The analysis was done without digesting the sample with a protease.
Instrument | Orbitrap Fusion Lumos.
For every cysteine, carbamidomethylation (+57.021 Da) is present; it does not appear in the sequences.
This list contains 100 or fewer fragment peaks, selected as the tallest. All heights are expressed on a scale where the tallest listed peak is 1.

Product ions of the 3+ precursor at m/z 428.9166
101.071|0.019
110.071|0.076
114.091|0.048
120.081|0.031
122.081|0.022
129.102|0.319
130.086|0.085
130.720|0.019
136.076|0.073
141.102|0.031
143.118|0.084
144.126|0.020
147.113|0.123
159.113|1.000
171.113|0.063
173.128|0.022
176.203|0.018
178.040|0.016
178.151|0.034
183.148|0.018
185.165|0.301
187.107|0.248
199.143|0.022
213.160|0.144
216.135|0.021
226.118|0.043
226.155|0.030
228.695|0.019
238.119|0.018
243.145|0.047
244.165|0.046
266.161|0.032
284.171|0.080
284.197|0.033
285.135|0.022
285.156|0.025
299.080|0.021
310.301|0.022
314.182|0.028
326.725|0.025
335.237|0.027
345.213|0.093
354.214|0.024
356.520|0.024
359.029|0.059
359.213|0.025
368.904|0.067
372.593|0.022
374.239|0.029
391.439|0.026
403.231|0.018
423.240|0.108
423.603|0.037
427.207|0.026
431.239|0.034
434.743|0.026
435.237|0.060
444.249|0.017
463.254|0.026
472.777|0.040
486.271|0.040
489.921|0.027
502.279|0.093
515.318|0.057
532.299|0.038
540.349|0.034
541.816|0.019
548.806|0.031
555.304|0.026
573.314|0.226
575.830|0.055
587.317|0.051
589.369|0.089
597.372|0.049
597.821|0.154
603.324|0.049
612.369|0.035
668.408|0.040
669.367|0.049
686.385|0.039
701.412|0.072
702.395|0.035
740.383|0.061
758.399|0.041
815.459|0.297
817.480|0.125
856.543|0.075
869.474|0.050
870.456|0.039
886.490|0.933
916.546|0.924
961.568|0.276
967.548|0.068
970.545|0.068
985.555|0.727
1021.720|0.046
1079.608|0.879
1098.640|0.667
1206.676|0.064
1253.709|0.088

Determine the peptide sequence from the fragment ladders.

The neutral mass is 1283.728 Da for the 3+ precursor at m/z 428.9166.

y series read C-terminus first; origin at water plus a proton (19.018):
y1 147.113: +128.095 = K
y2 284.171: +137.058 = H
y3 431.239: +147.068 = F
y4 502.279: +71.040 = A
y5 573.314: +71.035 = A
y6 701.412: +128.098 = K
y7 815.459: +114.047 = N
y8 886.490: +71.031 = A
y9 985.555: +99.065 = V
y10 1098.640: +113.085 = L/I
What remains between the final y ion and the whole peptide (MH+)? 186.10 = perhaps W, or S + V (order unknown)

These singly charged ions give only part of the sequence: [186.10 Da]LVANKAAFHK. Any L could be I.

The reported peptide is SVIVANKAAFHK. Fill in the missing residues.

186.10: SV, 186.100 by calculation
Whole peptide: calculated 1283.735 Da, measured 1283.728.

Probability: 0.90
Peaks accounted for:
ion	m/z
y1	147.113
y2	284.171
y3	431.239
y4	502.279
y5	573.314
y6	701.412
y7	815.459
y8	886.490
y9	985.555
y10	1098.640
b2	187.107
y1-H2O	129.102
y1-NH3	130.086
y2-H2O	266.161
y8-NH3++	435.237
a2	159.113
precursor-NH3+++	423.240
int. VA-CO	143.118
int. VA	171.113
int. VI-CO	185.165
int. VI	213.160
int. NK	243.145
int. IVA	284.197
int. FH	285.135
int. VAN	285.156
int. ANK	314.182
int. AAFH	427.207
H immonium	110.071
F immonium	120.081